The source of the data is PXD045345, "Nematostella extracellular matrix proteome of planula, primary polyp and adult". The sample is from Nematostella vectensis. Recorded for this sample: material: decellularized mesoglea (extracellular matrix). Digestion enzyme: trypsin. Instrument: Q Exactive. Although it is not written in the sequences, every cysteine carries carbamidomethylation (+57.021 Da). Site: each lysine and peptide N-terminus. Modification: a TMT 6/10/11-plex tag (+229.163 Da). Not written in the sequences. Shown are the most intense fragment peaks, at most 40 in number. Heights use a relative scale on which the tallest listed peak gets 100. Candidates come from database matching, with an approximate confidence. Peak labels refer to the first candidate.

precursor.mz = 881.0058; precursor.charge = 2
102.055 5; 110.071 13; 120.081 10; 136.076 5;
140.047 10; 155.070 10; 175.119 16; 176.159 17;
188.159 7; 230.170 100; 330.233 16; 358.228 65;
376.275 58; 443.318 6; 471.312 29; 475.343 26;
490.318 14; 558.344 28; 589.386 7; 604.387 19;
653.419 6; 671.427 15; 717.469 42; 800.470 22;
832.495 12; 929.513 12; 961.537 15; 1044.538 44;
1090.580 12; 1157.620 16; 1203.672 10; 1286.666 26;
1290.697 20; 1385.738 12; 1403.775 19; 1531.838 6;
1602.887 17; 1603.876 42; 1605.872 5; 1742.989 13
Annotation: immonium E 102.055, cleaved tag 230.170, a1 330.233, b1 358.228, y1 376.275, a2 443.318, b2 471.312, y2 475.343, b3 558.344, y3 604.387, b4-H2O 653.419, b4 671.427, y4 717.469, b5 800.470, y5 832.495, b6 929.513, y6 961.537, b7 1044.538, y7 1090.580, b8 1157.620, y8 1203.672, b9 1286.666, y9 1290.697, b10 1385.738, y10 1403.775
Best hit: QLSLEEDIEVK, confident, 99%
PTMs: only the fixed ones
Chemical formula: C72[13C]8H135N15[15N]2O26
Calculated monoisotopic mass: 1759.9973 Da
Protein: Tektin (NEMVEDRAFT_v1g243989, A7SAK1)
Position in protein: 369-379
Taxon: Nematostella vectensis
Order not fixed by the main ion series: none